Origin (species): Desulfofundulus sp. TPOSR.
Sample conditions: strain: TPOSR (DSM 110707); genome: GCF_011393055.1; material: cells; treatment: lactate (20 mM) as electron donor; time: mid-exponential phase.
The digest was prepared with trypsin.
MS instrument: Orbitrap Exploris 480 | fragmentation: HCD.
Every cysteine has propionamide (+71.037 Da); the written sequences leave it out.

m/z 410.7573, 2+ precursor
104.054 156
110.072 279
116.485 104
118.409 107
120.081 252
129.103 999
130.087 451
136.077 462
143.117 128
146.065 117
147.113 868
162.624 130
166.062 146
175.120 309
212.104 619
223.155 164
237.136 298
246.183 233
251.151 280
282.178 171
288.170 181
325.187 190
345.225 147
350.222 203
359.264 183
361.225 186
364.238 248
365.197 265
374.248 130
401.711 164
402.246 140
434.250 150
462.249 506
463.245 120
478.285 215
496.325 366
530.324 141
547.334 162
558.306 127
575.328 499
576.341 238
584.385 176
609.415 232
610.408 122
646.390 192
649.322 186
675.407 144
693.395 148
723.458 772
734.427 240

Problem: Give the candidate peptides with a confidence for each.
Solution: PNIHLVK 0.99

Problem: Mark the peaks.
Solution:
147.11 → y1
246.18 → y2
359.26 → y3
496.33 → y4
609.42 → y5
723.46 → y6
212.10 → b2
325.19 → b3
462.25 → b4
575.33 → b5
288.17 → b5 2+
129.10 → y1-H2O
130.09 → y1-NH3
558.31 → b5-NH3
434.25 → a4
547.33 → a5
402.25 → parent-NH3 2+
223.16 → IH-CO internal
251.15 → IH internal
350.22 → HLV internal
364.24 → IHL internal
365.20 → NIH internal
110.07 → immonium H

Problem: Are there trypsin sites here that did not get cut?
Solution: Zero missed sites.

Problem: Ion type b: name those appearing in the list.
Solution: b2, b3, b4 and b5.